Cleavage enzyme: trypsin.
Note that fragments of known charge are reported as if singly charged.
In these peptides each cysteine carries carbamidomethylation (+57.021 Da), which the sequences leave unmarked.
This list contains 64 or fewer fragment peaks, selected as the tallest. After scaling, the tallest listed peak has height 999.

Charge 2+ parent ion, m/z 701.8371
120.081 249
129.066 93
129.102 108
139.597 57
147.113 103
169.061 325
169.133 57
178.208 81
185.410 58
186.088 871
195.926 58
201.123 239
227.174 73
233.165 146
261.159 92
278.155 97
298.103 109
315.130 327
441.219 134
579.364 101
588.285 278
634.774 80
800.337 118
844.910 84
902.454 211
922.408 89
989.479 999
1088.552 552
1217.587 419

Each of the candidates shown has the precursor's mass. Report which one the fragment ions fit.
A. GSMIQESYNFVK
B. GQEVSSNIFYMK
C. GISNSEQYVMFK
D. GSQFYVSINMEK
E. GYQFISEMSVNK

The peptide is GQEVSSNIFYMK (B).

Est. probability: 0.99
Assignments:
imm. F	120.081
y1-H2O	129.102
y1	147.113
b2-NH3	169.061
b2	186.088
int. IF-CO	233.165
int. IF	261.159
y2	278.155
b3-NH3	298.103
b3	315.130
y3	441.219
y4	588.285
y7	902.454
y8	989.479
y9	1088.552
y10	1217.587